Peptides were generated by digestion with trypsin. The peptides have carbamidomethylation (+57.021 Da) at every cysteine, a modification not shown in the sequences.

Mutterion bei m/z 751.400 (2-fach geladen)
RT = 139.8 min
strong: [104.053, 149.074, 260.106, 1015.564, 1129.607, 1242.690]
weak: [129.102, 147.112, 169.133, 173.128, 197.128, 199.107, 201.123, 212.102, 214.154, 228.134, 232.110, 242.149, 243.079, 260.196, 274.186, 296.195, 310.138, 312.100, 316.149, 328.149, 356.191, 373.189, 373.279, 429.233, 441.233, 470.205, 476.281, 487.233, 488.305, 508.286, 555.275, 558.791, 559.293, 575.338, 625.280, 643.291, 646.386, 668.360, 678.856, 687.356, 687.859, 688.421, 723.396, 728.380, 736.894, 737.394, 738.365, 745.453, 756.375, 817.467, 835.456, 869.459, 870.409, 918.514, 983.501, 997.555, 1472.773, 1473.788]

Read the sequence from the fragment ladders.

Given a precursor m/z of 751.400 and a charge of 2+, the neutral mass equals 1500.785 Da.

Here is the y series, read from the C-terminus and starting from water plus a proton (19.018):
y1 147.112: +128.094 = K
y2 260.196: +113.084 = L/I
y3 373.279: +113.083 = L/I
y4 488.305: +115.026 = D
y5 575.338: +87.033 = S
y6 688.421: +113.083 = L/I
y7 817.467: +129.046 = E
y8 918.514: +101.047 = T
y9 1015.564: +97.050 = P
y10 1129.607: +114.043 = N
y11 1242.690: +113.083 = L/I
From the last y ion to the whole peptide (MH+): 259.10 = perhaps C(+57.02) + V, or M + Q (order unknown)

b series, reading in from the N-terminus, initial value a proton (1.007):
b2 260.106: +259.099 = perhaps C(+57.02) + V, or M + Q (order unknown)
b3 373.189: +113.083 = L/I
b4 487.233: +114.044 = N

These steps get as far as <gap 259.099>LNPTELSDLLK, leaving the gaps open. L is written for L/I.

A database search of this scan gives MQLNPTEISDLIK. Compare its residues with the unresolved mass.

259.099: MQ, 259.099 by calculation
Its calculated mass is 1500.786 Da, and the precursor gives 1500.785.

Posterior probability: 99%
Peak labels:
b2: 260.106
y9: 1015.564
immonium M: 104.053
y10: 1129.607
y11: 1242.690
b3: 373.189
b2-NH3: 243.079
y9++: 508.286
y5: 575.338
internal-PTEISD: 643.291
y6: 688.421
internal-IS-CO: 173.128
y8: 918.514
y7: 817.467
b4: 487.233
internal-IS: 201.123
internal-QL: 242.149
internal-PTE: 328.149
y1: 147.112
internal-PTEI: 441.233
y9-H2O: 997.555
y3: 373.279
y2: 260.196
y4: 488.305
internal-ISDL: 429.233
internal-LN: 228.134
internal-QLN: 356.191
a2: 232.110
internal-PTE-H2O: 310.138
internal-QL-CO: 214.154
b4-NH3: 470.205
y1-H2O: 129.102
internal-NP: 212.102
internal-ISD: 316.149
internal-PT: 199.107